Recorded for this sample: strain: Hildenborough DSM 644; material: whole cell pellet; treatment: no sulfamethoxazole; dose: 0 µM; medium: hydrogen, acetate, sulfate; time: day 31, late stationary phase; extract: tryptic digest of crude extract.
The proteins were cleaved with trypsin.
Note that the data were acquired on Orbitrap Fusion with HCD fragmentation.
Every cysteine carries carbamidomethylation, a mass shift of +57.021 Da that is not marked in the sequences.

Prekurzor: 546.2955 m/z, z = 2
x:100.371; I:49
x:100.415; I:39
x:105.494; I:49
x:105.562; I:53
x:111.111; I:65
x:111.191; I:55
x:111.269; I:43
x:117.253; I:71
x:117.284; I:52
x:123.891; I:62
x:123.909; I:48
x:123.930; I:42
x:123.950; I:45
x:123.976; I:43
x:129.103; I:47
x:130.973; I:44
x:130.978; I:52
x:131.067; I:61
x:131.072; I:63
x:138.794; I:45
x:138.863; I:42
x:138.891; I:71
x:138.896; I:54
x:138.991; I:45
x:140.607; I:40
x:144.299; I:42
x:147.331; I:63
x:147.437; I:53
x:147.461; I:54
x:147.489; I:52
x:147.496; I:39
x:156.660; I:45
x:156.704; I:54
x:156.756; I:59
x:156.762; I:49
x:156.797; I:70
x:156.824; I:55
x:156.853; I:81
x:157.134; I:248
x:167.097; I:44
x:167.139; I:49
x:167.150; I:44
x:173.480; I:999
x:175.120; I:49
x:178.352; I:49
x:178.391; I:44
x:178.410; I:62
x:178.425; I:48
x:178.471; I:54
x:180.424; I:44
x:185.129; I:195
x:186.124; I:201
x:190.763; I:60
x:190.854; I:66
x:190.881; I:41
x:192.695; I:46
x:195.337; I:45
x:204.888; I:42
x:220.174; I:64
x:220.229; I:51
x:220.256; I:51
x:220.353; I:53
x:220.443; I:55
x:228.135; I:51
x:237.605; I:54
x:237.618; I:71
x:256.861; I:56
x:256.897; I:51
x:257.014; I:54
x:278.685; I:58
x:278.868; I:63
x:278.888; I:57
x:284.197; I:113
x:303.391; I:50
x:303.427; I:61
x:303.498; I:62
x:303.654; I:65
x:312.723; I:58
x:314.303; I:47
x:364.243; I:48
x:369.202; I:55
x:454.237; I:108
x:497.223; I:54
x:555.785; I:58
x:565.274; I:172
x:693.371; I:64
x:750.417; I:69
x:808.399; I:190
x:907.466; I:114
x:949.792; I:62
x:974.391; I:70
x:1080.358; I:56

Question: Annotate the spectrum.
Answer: 175.120 y1, 565.274 y4, 693.371 y5, 808.399 y6, 907.466 y7, 454.237 y7^2+, 185.129 b2, 284.197 b3, 157.134 a2

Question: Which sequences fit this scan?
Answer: AIVDKEFNR (confidence 0.99)

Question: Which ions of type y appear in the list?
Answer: y1, y4, y5, y6 and y7.

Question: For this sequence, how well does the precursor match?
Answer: Calculated m/z 546.2958 implies an error of -0.6 ppm.